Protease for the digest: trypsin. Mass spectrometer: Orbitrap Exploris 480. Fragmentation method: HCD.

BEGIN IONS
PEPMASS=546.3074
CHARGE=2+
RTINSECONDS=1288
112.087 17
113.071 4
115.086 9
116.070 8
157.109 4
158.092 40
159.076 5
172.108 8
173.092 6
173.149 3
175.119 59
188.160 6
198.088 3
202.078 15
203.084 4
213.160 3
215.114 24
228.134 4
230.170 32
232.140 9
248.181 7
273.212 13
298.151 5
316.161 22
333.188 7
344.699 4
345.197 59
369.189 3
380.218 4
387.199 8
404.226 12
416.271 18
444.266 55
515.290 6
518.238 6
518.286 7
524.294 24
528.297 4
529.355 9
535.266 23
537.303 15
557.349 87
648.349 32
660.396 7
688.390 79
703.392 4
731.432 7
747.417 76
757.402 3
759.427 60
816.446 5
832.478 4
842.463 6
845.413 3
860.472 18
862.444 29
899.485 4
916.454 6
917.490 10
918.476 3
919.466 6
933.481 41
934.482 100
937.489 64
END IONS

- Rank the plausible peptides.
  1) (+229.16)-DVIMATGR	secure

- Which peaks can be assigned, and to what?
  175.119 → y1
232.140 → y2
333.188 → y3
404.226 → y4
535.266 → y5
648.349 → y6
747.417 → y7
345.197 → b1
444.266 → b2
557.349 → b3
688.390 → b4
759.427 → b5
860.472 → b6
917.490 → b7
157.109 → y1-18
158.092 → y1-17
215.114 → y2-17
316.161 → y3-17
387.199 → y4-17
518.238 → y5-17
842.463 → b6-18
899.485 → b7-18
416.271 → a2
529.355 → a3
660.396 → a4
731.432 → a5
832.478 → a6
537.303 → p-18^2
159.076 → int. TG
173.092 → int. AT
203.084 → int. MA
213.160 → int. VI
112.087 → immonium R-17
230.170 → tag ion

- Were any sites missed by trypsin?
  Zero.

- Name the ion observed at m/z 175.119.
  You are looking at y1 at m/z 175.119, which corresponds to the last residue (R), charge 1+.

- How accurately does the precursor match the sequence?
  The calculated m/z equals 546.3077; accordingly, the error equals -0.5 ppm.

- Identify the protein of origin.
  Malic enzyme (AOB46_17560, A0A0N1KSM0, Chryseobacterium indologenes), residues 309 to 316; the same sequence is also encoded elsewhere (other genes: 5).